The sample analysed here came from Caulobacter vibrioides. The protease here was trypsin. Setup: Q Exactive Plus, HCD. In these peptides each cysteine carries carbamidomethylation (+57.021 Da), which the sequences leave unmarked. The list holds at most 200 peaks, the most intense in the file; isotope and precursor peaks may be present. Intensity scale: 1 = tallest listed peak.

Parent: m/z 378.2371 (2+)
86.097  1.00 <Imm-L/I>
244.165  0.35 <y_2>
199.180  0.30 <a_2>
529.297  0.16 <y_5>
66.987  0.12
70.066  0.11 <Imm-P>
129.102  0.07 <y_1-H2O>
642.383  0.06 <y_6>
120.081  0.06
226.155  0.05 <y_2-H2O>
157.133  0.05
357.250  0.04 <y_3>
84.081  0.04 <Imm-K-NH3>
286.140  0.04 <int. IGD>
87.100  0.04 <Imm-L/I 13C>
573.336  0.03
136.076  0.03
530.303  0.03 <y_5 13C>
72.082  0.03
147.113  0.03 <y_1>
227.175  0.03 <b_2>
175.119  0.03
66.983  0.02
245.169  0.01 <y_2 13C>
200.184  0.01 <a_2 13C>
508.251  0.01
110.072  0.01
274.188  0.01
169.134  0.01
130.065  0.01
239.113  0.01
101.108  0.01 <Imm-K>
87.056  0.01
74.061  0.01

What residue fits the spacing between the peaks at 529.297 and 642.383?
The gap amounts to 113.086; the matching residue is leucine or isoleucine (L/I) at residue mass 113.084.

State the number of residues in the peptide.
7 amino acid residues.

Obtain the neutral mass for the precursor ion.
Applying (m/z − 1.00728) × 2 yields 754.460 Da.

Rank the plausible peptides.
LIGDLPK
Est. probability: 99%

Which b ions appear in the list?
b2.

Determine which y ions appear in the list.
y1, y2, y3, y5 and y6.

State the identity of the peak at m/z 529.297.
That peak, m/z 529.297, is y_5: the last 5 residues (GDLPK), charge 1+.

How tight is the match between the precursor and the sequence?
The theoretical m/z is 378.2367, which gives an error of +1.0 ppm.